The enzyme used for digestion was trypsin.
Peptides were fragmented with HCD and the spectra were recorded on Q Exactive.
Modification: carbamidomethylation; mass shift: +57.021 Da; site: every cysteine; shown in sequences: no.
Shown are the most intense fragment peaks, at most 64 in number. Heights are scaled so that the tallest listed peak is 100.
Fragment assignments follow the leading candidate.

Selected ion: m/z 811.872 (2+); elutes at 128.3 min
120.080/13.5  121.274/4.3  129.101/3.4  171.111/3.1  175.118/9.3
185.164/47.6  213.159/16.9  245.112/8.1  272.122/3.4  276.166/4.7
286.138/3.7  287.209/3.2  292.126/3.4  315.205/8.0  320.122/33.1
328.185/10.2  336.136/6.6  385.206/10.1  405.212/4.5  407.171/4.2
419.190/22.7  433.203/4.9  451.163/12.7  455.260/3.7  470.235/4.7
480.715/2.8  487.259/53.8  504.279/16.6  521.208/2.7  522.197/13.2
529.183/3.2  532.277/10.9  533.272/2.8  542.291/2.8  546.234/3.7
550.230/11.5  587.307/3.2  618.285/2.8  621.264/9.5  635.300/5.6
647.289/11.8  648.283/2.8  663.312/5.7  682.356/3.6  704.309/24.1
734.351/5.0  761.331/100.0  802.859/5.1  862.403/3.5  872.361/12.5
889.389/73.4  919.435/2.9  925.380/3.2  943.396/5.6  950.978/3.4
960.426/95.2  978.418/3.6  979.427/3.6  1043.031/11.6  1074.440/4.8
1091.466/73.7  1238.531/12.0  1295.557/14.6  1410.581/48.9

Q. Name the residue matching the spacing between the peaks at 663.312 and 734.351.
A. Spacing 71.039 -> alanine (A), residue mass 71.037.

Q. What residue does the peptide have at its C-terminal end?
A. Arginine, i.e. R.

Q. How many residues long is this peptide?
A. Residue count: 15.

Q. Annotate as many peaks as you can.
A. [(761.331, "y7"), (960.426, "y9"), (1091.466, "y10"), (889.389, "y8"), (487.259, "y4"), (1410.581, "y13"), (185.164, "a2"), (320.122, "int(DGF)"), (704.309, "y6"), (213.159, "b2"), (504.279, "a5"), (1295.557, "y12"), (120.080, "immonium F"), (451.163, "int(DGFM)"), (872.361, "y8-NH3"), (1238.531, "y11"), (647.289, "y5"), (532.277, "b5"), (328.185, "b3"), (385.206, "b4"), (175.118, "y1"), (336.136, "int(GFM)"), (663.312, "b6"), (943.396, "y9-NH3"), (802.859, "precursor-H2O 2+"), (734.351, "b7"), (433.203, "int(IDGF)"), (1074.440, "y10-NH3"), (276.166, "y2"), (470.235, "y4-NH3"), (407.171, "int(GFMA)"), (546.234, "y10 2+"), (286.138, "int(IDG)"), (862.403, "b8"), (919.435, "b9"), (480.715, "y9 2+"), (648.283, "y12 2+")]

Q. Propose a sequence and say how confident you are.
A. VIDGFMAQGGCPNTR
P(correct): 99%

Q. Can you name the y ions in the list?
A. y1, y2, y4, y5, y6, y7, y8, y9, y10, y11, y12 and y13.

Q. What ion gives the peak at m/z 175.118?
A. The ion at m/z 175.118 is y1, corresponding to the last residue (R), charge 1+.